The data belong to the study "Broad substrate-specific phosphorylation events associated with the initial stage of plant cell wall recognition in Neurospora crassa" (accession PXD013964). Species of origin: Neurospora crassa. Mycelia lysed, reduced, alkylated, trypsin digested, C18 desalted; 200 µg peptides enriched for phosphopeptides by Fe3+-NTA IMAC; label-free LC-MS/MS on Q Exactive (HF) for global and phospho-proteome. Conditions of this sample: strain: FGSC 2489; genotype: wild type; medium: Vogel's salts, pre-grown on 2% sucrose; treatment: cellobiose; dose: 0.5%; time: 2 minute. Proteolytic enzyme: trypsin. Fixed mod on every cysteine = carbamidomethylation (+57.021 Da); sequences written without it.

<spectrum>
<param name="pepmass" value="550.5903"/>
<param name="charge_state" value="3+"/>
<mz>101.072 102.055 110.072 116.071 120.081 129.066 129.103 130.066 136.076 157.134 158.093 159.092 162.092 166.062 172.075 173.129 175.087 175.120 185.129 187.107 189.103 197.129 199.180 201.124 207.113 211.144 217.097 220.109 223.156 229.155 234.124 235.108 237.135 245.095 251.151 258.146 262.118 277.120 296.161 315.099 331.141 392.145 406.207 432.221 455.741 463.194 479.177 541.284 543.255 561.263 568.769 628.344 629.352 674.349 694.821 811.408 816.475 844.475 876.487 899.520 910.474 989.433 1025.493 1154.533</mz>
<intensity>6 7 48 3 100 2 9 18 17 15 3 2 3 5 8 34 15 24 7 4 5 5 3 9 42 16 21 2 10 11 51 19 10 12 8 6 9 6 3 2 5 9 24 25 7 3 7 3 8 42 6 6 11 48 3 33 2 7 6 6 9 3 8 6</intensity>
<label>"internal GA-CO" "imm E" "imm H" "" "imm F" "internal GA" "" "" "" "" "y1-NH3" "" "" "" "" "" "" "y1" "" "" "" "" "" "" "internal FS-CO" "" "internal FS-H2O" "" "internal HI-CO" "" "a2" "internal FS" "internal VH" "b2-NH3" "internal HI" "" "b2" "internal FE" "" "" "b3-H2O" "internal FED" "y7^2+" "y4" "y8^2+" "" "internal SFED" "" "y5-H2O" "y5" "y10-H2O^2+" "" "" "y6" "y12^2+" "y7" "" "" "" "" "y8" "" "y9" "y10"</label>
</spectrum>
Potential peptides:
  NFSFEDVHIEGAER	99%
Modifications: none | Formula: C72H104N20O25 | Calculated mass: 1648.7481 Da | Precursor mass error: +0.6 ppm | Explained intensity: 71% | Bond coverage: 9 of 13 | Source protein: NADH-ubiquinone oxidoreductase 40 kDa subunit, mitochondrial (nuo40, P25284) | Position in protein: 135-148 | Neutral mass: 1648.749 Da